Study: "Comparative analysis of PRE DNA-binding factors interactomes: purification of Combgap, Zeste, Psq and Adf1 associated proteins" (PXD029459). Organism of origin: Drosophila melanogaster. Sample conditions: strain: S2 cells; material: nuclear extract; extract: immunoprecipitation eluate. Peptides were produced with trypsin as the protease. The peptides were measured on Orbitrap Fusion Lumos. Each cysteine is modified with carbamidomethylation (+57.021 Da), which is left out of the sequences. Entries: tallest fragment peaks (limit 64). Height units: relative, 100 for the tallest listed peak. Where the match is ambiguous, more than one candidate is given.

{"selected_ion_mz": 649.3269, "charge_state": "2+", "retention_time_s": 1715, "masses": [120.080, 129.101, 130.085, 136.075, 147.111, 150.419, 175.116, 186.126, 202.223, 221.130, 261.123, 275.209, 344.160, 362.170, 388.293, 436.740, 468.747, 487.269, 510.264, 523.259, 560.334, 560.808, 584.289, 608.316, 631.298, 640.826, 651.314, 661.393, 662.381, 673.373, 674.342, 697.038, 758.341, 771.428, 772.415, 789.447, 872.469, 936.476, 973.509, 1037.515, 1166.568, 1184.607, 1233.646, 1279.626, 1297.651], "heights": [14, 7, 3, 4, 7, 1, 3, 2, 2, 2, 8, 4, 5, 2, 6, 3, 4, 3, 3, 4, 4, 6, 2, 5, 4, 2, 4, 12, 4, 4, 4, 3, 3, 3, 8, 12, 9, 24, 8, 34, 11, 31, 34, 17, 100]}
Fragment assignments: 120.080 -> immonium F; 129.101 -> y1-H2O; 130.085 -> y1-NH3; 147.111 -> y1; 261.123 -> b2; 275.209 -> y2; 344.160 -> b3-H2O; 362.170 -> b3; 388.293 -> y3; 468.747 -> y8^2; 510.264 -> y9-H2O^2; 560.334 -> y5; 584.289 -> y10-NH3^2; 640.826 -> p-NH3^2; 661.393 -> y6; 771.428 -> y7-H2O; 772.415 -> y7-NH3; 789.447 -> y7; 936.476 -> y8; 1037.515 -> y9; 1166.568 -> y10-H2O; 1184.607 -> y10; 1297.651 -> p
Proposed sequence: [Acetyl]-AFTM[Oxidation]QTGDLKK
Est. probability: 99%
Calculated monoisotopic mass: 1296.6384 Da
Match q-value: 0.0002
Protein: Hsc70-interacting protein 2 (HIP-R, Q86DS1)
Residues: 2-12
Species: Drosophila melanogaster
Residues whose order the peaks leave open: G7-D8